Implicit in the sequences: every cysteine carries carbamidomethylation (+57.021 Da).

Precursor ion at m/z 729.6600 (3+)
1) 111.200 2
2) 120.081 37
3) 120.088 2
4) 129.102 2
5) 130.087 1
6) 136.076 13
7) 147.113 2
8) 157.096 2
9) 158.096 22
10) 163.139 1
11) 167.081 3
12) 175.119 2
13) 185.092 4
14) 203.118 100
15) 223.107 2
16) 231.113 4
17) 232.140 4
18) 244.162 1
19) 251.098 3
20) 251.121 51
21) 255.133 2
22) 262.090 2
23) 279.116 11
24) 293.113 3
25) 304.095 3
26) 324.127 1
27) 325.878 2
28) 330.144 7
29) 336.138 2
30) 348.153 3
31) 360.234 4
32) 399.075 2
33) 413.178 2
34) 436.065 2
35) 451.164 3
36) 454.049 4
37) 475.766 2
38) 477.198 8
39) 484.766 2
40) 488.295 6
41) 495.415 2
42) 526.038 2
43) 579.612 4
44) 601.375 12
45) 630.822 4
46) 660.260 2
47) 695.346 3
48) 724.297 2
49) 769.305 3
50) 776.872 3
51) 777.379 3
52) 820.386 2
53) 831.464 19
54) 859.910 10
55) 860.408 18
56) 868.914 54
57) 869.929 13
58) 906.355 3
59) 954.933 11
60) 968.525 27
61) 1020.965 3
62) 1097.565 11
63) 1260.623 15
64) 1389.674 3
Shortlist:
- FMGDPSYEYEHTELQKVN, 99%
Monoisotopic mass: 2185.9626 Da
Intensity explained: 62%
Bonds covered: 12 of 17
Taxon: Homo sapiens
Residues whose order the peaks leave open: F1-M2, T12-E13, Q15-N18
Assignments: immonium F (120.081) | immonium Y (136.076) | PS-CO internal (157.096) | PS-H2O internal (167.081) | PS internal (185.092) | a2 (251.121) | b2 (279.116) | YE internal (293.113) | b3 (336.138) | b4 (451.164) | y8-H2O^2 (475.766) | PSYE internal (477.198) | y8^2 (484.766) | y4 (488.295) | y5 (601.375) | y10^2 (630.822) | y11^2 (695.346) | PSYEYE internal (769.305) | y12^2 (776.872) | y12^2 13C (777.379) | y13^2 (820.386) | y7 (831.464) | y14-H2O^2 (859.910) | y14-NH3^2 (860.408) | y14^2 (868.914) | y16^2 (954.933) | y8 (968.525) | y9 (1097.565) | y10 (1260.623) | y11 (1389.674)

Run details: The material is from Homo sapiens. Fragmentation was done with HCD.